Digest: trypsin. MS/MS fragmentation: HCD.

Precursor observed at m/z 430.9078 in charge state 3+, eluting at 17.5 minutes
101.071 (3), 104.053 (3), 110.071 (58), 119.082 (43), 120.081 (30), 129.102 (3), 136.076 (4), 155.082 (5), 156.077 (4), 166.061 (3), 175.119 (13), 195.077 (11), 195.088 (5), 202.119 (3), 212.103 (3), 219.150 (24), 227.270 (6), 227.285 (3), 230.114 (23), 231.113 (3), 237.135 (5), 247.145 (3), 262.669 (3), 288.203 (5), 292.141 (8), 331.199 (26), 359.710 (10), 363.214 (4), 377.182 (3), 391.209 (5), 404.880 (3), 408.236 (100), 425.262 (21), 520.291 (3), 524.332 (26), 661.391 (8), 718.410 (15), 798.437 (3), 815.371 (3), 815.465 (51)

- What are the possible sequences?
  #1 TQFVPGHVHLR (firm, 99%)

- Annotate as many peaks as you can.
  408.236 is y7^2 | 110.071 is imm H | 815.465 is y7 | 120.081 is imm F | 524.332 is y4 | 331.199 is y5^2 | 219.150 is internal-FV-CO | 230.114 is b2 | 425.262 is y3 | 718.410 is y6 | 175.119 is y1 | 359.710 is y6^2 | 661.391 is y5 | 292.141 is internal-PGH | 155.082 is internal-PG | 288.203 is y2 | 237.135 is internal-HV | 195.088 is internal-GH | 391.209 is internal-VPGH | 798.437 is y7-NH3 | 101.071 is imm Q | 247.145 is internal-FV | 212.103 is b2-H2O | 202.119 is a2 | 377.182 is b3 | 262.669 is y4^2

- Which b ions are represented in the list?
  b2 and b3.

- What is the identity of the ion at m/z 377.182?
  The ion at m/z 377.182 is b3, corresponding to the first 3 residues (TQF), charge 1+.

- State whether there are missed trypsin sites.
  There are none.

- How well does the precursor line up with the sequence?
  We calculate m/z 430.9070, so the error is +1.8 ppm.